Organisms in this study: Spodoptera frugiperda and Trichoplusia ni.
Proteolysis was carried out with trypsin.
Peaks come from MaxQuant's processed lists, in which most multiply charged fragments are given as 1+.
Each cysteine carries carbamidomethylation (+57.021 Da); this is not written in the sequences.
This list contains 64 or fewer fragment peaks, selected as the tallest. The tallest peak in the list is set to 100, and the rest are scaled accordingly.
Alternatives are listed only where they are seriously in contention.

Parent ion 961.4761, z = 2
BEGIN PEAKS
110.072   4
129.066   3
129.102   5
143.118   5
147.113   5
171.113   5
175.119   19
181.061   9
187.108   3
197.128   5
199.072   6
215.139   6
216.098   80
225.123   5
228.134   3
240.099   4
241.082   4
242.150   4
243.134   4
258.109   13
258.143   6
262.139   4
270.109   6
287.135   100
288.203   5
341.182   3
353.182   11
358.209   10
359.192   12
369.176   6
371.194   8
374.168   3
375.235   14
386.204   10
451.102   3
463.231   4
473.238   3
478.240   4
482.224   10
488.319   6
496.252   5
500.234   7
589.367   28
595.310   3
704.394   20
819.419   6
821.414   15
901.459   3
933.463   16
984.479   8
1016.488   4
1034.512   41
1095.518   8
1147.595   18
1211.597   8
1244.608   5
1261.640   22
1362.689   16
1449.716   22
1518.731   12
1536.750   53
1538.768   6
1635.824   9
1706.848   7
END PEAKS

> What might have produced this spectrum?
SQAVSSTNLTNDDTLSIR, high

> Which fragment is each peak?
175.119 → y1 +R
288.203 → y2 +I
375.235 → y3 +S
488.319 → y4 +L
589.367 → y5 +T
704.394 → y6 +D
819.419 → y7 +D
933.463 → y8 +N
1034.512 → y9 +T
1147.595 → y10 +L
1261.640 → y11 +N
1362.689 → y12 +T
1449.716 → y13 +S
1536.750 → y14 +S
1635.824 → y15 +V
1706.848 → y16 +A
216.098 → b2 +SQ
287.135 → b3 +A
386.204 → b4 +V
473.238 → b5 +S
358.209 → y3-NH3
1244.608 → y11-NH3
1518.731 → y14-H2O
199.072 → b2-NH3
270.109 → b3-NH3
369.176 → b4-NH3
143.118 → internal AV-CO
171.113 → internal AV
187.108 → internal VS
197.128 → internal LT-H2O
215.139 → internal LT
228.134 → internal NL
258.143 → internal AVS

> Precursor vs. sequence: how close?
The theoretical m/z is 961.4767, which gives an error of -0.6 ppm.

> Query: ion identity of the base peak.
The ion b3 accounts for m/z 287.135: the first 3 residues (SQA), charge 1+.

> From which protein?
Kinesin-like protein KIF13A isoform X1 (LOC118282029, A0A9R0DWN1, Spodoptera frugiperda), residues 1591 to 1608; number of other genes with the same peptide: 2.

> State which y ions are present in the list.
y1, y2, y3, y4, y5, y6, y7, y8, y9, y10, y11, y12, y13, y14, y15 and y16.